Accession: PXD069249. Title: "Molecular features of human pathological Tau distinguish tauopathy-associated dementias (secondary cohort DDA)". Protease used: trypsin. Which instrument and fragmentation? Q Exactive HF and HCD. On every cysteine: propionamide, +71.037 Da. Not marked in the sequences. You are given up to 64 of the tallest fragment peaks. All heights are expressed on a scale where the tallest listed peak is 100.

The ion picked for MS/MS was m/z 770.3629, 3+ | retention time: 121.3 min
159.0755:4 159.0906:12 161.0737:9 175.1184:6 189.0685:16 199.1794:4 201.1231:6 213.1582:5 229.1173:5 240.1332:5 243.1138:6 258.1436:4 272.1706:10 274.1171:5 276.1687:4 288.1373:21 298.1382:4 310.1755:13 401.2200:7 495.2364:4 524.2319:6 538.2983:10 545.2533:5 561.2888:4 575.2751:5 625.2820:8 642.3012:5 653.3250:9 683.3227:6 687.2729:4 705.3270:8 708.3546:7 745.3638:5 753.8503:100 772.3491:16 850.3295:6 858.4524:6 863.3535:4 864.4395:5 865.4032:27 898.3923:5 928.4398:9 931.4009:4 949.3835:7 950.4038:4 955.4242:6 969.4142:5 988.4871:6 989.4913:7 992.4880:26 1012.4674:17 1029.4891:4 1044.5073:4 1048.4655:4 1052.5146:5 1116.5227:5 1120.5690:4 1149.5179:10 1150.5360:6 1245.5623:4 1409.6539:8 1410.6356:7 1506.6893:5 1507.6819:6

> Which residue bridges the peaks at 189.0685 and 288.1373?
The gap amounts to 99.0688; the matching residue is valine (V) at residue mass 99.0684.

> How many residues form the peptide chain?
19 residues.

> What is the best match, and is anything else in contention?
GMVLLCDPPYHFPDDLSYR
Certainty: 0.99

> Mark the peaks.
161.0737 [a2], 175.1184 [y1], 189.0685 [b2], 201.1231 [int(LS)], 213.1582 [int(VL)], 229.1173 [int(DL)], 288.1373 [b3], 401.2200 [b4], 495.2364 [int(PPYH)], 538.2983 [y4], 545.2533 [int(PYHF)], 575.2751 [y9^2], 642.3012 [int(PPYHF)], 653.3250 [y5], 705.3270 [y11^2], 753.8503 [y12^2], 865.4032 [y7], 898.3923 [y14^2], 1012.4674 [y8], 1149.5179 [y9], 1409.6539 [y11], 1506.6893 [y12], 1507.6819 [y12 M+1]